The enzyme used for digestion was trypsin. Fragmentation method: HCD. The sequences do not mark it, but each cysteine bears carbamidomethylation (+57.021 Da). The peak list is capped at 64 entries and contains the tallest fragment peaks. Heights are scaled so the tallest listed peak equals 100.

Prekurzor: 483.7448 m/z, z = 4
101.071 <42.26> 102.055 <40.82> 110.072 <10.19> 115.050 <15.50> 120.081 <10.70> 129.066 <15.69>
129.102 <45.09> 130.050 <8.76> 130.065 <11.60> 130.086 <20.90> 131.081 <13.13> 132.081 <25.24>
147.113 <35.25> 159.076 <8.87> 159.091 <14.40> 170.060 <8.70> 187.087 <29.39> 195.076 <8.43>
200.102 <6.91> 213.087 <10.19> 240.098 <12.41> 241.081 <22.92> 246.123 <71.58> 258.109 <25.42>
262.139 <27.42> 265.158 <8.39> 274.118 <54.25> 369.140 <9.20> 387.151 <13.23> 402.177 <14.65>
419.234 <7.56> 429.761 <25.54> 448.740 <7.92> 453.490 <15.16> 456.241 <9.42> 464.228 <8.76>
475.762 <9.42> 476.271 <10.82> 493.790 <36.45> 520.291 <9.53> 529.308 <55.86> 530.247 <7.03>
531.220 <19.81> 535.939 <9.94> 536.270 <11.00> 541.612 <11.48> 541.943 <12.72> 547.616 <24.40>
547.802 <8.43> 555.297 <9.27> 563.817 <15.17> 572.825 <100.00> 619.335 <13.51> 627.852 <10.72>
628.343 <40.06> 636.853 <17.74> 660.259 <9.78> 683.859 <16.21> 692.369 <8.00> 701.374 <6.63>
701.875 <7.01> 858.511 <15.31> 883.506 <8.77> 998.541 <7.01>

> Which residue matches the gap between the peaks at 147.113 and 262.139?
The residue mass of aspartate (D) is 115.027, which matches the gap of 115.026.

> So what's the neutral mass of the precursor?
The neutral mass is 1930.950 Da, from (m/z − 1.00728) × 4.

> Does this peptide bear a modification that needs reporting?
Nope.

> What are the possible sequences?
SWQEEQSAQAQRLKDK
Confidence in the match: 99%

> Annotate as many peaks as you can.
| m/z | ion |
|---|---|
| 147.113 | y1 |
| 262.139 | y2 |
| 858.511 | y7 |
| 429.761 | y7^2+ |
| 493.790 | y8^2+ |
| 529.308 | y9^2+ |
| 572.825 | y10^2+ |
| 636.853 | y11^2+ |
| 701.374 | y12^2+ |
| 274.118 | b2 |
| 402.177 | b3 |
| 531.220 | b4 |
| 660.259 | b5 |
| 129.102 | y1-18 |
| 130.086 | y1-17 |
| 563.817 | y10-18^2+ |
| 627.852 | y11-18^2+ |
| 628.343 | y11-17^2+ |
| 692.369 | y12-18^2+ |
| 246.123 | a2 |
| 131.081 | internal-SA-28 |
| 159.076 | internal-SA |
| 200.102 | internal-AQ |
| 240.098 | internal-QE-18 |
| 258.109 | internal-QE |
| 369.140 | internal-QEE-18 |
| 387.151 | internal-QEE |
| 101.071 | immonium Q |
| 102.055 | immonium E |
| 159.091 | immonium W |
| 701.875 | y12^2+ M+1 |

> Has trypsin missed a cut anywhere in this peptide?
Yes; the enzyme missed 2, after R12 and K14.

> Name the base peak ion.
Ion: y10^2+. m/z: 572.825. Corresponds to the last 10 residues (SAQAQRLKDK), charge 2+.

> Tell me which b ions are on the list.
b2, b3, b4 and b5.